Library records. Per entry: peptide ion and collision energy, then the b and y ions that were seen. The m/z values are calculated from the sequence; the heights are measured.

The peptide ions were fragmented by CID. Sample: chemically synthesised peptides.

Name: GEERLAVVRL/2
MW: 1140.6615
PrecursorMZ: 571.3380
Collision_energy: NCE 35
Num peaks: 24
187.071 7 b2
279.192 1 y5 2+
288.203 15 y2
316.114 4 b3
328.672 1 b6 2+
335.734 2 y6 2+
378.206 3 b7 2+
387.271 24 y3
413.785 191 y7 2+
427.740 4 b8 2+
472.215 29 b4
478.306 999 y8 2+
486.340 32 y4
505.791 123 b9 2+
542.827 15 y9 2+
557.377 84 y5
585.299 5 b5
656.336 22 b6
670.461 77 y6
755.405 63 b7
826.562 10 y7
854.473 62 b8
955.605 1 y8
1010.574 1 b9

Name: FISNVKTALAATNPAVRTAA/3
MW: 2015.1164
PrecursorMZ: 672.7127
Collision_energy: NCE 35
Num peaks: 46
259.158 5 y5 2+
261.160 35 b2
262.140 31 y3
343.203 223 y7 2+
345.203 33 b6 2+
348.192 10 b3
400.225 60 y8 2+
418.241 231 y4
431.245 36 b8 2+
450.749 36 y9 2+
462.235 21 b4
486.267 68 y10 2+
517.309 104 y5
521.786 72 y11 2+
523.306 89 b10 2+
558.824 269 b11 2+
561.303 131 b5
588.346 119 y6
609.348 417 b12 2+
613.846 999 y13 2+
664.370 67 y14 2+
666.370 21 b13 2+
685.399 957 y7
689.398 51 b6
728.418 80 y15 2+
750.414 102 b15 2+
777.952 62 y16 2+
799.442 213 y8
861.483 92 b8
877.999 275 b17 2+
878.489 275 y18 2+
900.490 134 y9
928.523 456 b18 2+
935.031 253 y19 2+
964.042 116 b19 2+
971.527 23 y10
974.567 69 b9
1042.564 17 y11
1045.604 82 b10
1116.641 55 b11
1155.648 5 y12
1217.689 27 b12
1226.685 4 y13
1327.733 10 y14
1331.732 40 b13
1455.828 2 y15

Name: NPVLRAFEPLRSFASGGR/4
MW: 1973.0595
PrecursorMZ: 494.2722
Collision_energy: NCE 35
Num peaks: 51
145.085 1 y3 2+
175.119 3 y1
188.601 19 y4 2+
212.103 30 b2
224.119 6 y5 2+
232.140 5 y2
289.162 32 y3
290.682 12 b5 2+
297.653 1 y6 2+
311.171 43 b3
317.510 3 y9 3+
326.200 9 b6 2+
341.169 2 y7 2+
349.861 376 y10 3+
376.194 63 y4
392.876 5 y11 3+
399.735 22 b7 2+
419.220 13 y8 2+
424.255 10 b4
441.898 59 y12 3+
447.231 55 y5
460.930 4 b12 3+
464.256 102 b8 2+
475.762 261 y9 2+
509.953 3 b13 3+
512.782 5 b9 2+
517.611 142 y14 3+
524.288 832 y10 2+
533.632 11 b14 3+
555.306 768 y15 3+
562.642 6 b15 3+
569.324 4 b10 2+
580.357 28 b5
581.649 11 b16 3+
588.810 999 y11 2+
594.299 4 y6
600.657 8 b17 3+
620.680 318 y17 3+
647.375 5 b11 2+
651.394 6 b6
662.344 20 y12 2+
681.331 3 y7
690.891 2 b12 2+
697.862 35 y13 2+
764.425 2 b13 2+
798.462 2 b7
837.433 1 y8
843.460 1 b15 2+
927.505 9 b8
930.516 1 y17 2+
950.517 1 y9

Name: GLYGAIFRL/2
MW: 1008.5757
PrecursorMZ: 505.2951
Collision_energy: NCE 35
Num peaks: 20
171.113 30 b2
274.681 1 y4 2+
288.203 103 y2
310.200 1 y5 2+
334.176 88 b3
338.711 1 y6 2+
391.198 53 b4
420.242 610 y7 2+
435.271 363 y3
439.748 999 b8 2+
462.235 218 b5
476.784 7 y8 2+
548.355 335 y4
575.319 236 b6
619.393 117 y5
676.414 317 y6
722.387 79 b7
839.477 159 y7
878.488 191 b8
952.561 1 y8

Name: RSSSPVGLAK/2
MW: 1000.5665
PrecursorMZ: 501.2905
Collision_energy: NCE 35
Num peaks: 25
147.113 89 y1
218.150 428 y2
244.140 29 b2
244.166 29 y5 2+
258.132 38 b5 2+
307.666 25 b6 2+
331.172 84 b3
331.234 84 y3
336.177 232 b7 2+
336.208 232 y7 2+
388.255 321 y4
392.719 234 b8 2+
418.204 117 b4
423.240 3 y9 2+
428.238 62 b9 2+
487.324 36 y5
515.257 17 b5
584.377 93 y6
614.326 363 b6
671.347 875 b7
671.409 875 y7
758.441 36 y8
784.431 999 b8
845.473 101 y9
855.468 939 b9

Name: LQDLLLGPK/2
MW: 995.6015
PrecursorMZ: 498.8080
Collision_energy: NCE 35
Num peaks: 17
147.113 1 y1
242.150 249 b2
244.166 16 y2
301.187 111 y3
357.177 69 b3
378.237 1 y7 2+
414.271 52 y4
442.266 87 y8 2+
470.261 25 b4
527.355 59 y5
583.345 22 b5
640.439 91 y6
696.429 42 b6
753.451 10 b7
755.466 999 y7
850.503 1 b8
883.525 52 y8

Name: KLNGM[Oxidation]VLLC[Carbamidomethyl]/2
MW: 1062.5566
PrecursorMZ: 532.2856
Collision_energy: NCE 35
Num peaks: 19
179.048 460 y1
207.129 2 b4 2+
242.186 18 b2
292.133 593 y2
330.181 7 b6 2+
356.229 15 b3
386.723 70 b7 2+
405.217 13 y3
413.251 15 b4
443.265 221 b8 2+
504.285 71 y4
560.286 11 b5
651.320 23 y5
659.354 54 b6
708.342 179 y6
772.439 820 b7
822.385 11 y7
885.523 999 b8
935.469 17 y8

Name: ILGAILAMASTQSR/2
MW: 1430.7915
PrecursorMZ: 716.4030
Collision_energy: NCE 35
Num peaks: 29
227.175 28 b2
262.151 148 y2
284.197 55 b3
355.234 283 b4
390.210 77 y3
426.206 14 y8 2+
468.318 405 b5
482.748 9 y9 2+
491.257 210 y4
539.290 201 y10 2+
578.289 335 y5
581.402 528 b6
603.319 91 y12 2+
649.326 243 y6
652.439 999 b7
659.861 70 y13 2+
780.367 198 y7
783.480 531 b8
851.404 221 y8
854.517 988 b9
941.549 778 b10
964.488 190 y9
1042.597 86 b11
1077.572 49 y10
1148.609 14 y11
1170.655 76 b12
1205.631 52 y12
1257.687 30 b13
1318.715 6 y13

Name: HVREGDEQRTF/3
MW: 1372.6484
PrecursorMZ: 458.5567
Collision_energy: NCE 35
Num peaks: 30
166.086 25 y1
197.121 12 b3 2+
212.121 1 y3 2+
237.135 68 b2
261.643 20 b4 2+
267.134 24 y2
276.150 8 y4 2+
290.154 17 b5 2+
347.667 507 b6 2+
393.236 5 b3
398.185 53 y6 2+
412.188 125 b7 2+
423.235 35 y3
426.696 7 y7 2+
476.218 34 b8 2+
491.217 1 y8 2+
522.278 14 b4
551.294 161 y4
554.268 34 b9 2+
569.268 289 y9 2+
579.300 12 b5
604.792 9 b10 2+
618.802 999 y10 2+
680.336 185 y5
694.327 15 b6
795.363 8 y6
823.369 5 b7
852.385 13 y7
951.428 1 b8
981.427 7 y8